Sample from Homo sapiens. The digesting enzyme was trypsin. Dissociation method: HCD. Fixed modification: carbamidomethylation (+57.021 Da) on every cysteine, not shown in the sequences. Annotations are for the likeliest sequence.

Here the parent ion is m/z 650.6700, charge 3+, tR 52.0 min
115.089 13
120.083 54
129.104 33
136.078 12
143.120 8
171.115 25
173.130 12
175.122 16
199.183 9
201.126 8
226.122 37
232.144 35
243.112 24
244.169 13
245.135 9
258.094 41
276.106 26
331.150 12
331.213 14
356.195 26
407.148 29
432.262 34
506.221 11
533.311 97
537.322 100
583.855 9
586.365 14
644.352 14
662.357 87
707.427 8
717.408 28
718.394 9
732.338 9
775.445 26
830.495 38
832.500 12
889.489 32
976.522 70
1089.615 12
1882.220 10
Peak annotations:
mz,ion
175.122,y1 +R
232.144,y2 +G
331.213,y3 +V
432.262,y4 +T
533.311,y5 +T
662.357,y6 +E
775.445,y7 +L
889.489,y8 +N
976.522,y9 +S
1089.615,y10 +L
276.106,b3 +GSM
407.148,b4 +M
506.221,b5 +V
644.352,y6-18
258.094,b3-18
173.130,int. LS-28
201.126,int. LS
243.112,int. NQ
Best hit: GSMMVLNQLSNLETTVGR
Estimated probability: 0.99
PTMs: none | Formula: C80H140N24O28S2 | Monoisotopic mass: 1948.9710 Da | Mass error: +8.8 ppm | Protein match: VWFA and cache domain-containing protein 1 (CACHD1, Q5VU97) | Stretches of unproven order: G1-M3, L6-Q8